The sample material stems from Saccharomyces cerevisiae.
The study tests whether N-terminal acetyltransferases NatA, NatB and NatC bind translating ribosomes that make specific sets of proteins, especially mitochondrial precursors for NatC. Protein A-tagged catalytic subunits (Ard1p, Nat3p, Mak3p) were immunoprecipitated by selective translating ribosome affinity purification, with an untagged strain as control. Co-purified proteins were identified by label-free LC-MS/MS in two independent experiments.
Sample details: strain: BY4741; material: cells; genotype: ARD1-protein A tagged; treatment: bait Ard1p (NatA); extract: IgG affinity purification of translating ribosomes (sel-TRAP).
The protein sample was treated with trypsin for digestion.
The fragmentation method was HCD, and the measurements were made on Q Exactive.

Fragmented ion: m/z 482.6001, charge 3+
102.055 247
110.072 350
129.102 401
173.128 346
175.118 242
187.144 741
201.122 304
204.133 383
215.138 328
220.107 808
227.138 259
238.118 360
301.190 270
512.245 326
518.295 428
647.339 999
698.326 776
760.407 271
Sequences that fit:
1. TLSLEAALESNLGK (90%)
Modified residues: none; Calculated mass: 1444.7773 Da; Matched intensity: 57%; Cleavages seen: 5 of 13; Protein: Protein EFR3 (EFR3, Q03653); Taxon: Saccharomyces cerevisiae; Precursor neutral mass: 1444.778 Da
Peak annotations: 102.055: imm. E, 129.102: y1-H2O, 173.128: int LS-CO, 187.144: a2, 201.122: int LS, 204.133: y2, 215.138: b2, 518.295: y5, 647.339: y6, 760.407: y7